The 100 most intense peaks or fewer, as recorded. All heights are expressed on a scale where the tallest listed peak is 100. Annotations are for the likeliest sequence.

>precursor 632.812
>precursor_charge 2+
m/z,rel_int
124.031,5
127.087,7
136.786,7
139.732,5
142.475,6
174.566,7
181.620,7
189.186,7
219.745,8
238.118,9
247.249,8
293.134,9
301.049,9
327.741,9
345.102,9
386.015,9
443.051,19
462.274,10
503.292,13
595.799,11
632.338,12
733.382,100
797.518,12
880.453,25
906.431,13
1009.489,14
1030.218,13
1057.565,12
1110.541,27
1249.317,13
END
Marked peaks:
- 503.29: y4
- 733.38: y6
- 880.45: y7
- 1009.49: y8
- 1110.54: y9
- 238.12: b3-H2O
- 127.09: a2
Assignment: GPTEFTETLNR, 99%
Formula: C54H85N15O20; Calculated monoisotopic mass: 1263.6095 Da; Share of listed intensity explained: 47%; Cleavages seen: 5 of 10; Residues the ladder does not order: G1-P2, T6-E7, T8-R11

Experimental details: The sample comes from Arabidopsis thaliana. Proteins were cut into peptides with trypsin. Acquired on Q Exactive. Fragment m/z values are singly charged equivalents where a charge could be assigned, and as recorded otherwise.